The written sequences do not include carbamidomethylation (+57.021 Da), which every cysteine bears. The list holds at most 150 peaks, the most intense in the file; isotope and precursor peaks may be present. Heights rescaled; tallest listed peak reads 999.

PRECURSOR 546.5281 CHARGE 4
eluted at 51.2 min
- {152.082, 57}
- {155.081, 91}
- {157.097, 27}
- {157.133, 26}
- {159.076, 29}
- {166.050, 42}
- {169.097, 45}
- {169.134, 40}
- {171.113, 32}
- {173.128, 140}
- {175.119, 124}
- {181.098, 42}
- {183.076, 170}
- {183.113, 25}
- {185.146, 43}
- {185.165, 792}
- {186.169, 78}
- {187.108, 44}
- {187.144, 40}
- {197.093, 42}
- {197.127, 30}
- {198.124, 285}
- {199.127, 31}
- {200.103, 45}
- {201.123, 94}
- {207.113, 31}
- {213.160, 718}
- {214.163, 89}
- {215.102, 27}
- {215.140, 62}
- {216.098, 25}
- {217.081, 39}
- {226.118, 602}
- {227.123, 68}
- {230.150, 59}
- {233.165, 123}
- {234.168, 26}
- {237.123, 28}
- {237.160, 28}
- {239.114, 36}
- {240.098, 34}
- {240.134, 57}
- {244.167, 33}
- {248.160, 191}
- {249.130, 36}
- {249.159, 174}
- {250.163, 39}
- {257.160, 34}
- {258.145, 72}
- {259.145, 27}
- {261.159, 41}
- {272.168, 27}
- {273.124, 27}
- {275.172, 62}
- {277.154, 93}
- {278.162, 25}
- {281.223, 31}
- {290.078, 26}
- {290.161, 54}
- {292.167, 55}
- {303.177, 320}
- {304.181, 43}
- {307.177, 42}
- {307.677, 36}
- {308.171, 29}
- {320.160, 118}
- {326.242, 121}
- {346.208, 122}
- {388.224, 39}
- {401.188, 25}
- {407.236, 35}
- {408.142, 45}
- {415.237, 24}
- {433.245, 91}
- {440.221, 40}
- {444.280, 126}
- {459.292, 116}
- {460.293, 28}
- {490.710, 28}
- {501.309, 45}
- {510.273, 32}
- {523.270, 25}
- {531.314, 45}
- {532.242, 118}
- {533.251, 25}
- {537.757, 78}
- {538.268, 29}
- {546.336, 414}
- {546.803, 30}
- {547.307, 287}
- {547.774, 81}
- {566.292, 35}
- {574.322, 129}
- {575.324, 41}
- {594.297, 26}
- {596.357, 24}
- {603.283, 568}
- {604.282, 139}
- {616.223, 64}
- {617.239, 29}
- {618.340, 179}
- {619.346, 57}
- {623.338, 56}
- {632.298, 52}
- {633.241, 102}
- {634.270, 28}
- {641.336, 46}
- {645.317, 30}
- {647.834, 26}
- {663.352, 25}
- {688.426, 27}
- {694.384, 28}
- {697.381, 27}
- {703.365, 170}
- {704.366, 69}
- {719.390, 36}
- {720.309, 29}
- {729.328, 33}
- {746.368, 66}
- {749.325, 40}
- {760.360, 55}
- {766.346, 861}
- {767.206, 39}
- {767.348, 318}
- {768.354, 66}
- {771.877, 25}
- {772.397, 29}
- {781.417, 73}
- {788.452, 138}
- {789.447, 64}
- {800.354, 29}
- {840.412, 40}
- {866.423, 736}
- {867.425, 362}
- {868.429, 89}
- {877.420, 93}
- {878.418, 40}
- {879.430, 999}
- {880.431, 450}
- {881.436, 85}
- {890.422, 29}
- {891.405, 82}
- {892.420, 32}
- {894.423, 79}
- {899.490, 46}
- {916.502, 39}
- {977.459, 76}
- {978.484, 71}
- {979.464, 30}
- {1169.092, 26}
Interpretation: (ac)-HKVYACEVTHQGLSSPVTK, probability 40%
Fragment ions: 152.082 a1, 230.150 y2-H2O, 248.160 y2, 257.160 y5-H2O++, 290.161 b2-H2O, 308.171 b2, 401.188 b6++, 407.236 b3, 444.280 y4, 531.314 y5, 618.340 y6, 619.346 y6 13C, 623.338 b5-H2O, 641.336 b5, 771.877 y14++, 788.452 y8, 899.490 y9-NH3, 916.502 y9

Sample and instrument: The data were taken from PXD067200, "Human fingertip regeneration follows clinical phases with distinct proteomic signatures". The sample originates from Homo sapiens. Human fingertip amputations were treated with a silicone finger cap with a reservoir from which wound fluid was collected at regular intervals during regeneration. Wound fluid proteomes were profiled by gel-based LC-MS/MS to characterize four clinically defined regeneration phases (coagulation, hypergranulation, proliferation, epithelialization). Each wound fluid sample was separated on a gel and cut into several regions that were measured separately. Recorded for this sample: material: wound fluid; clinical group: fingertip amputation wound; treatment: silicone finger cap. Proteins were cut into peptides with trypsin. Tandem mass spectra were obtained on Q Exactive HF.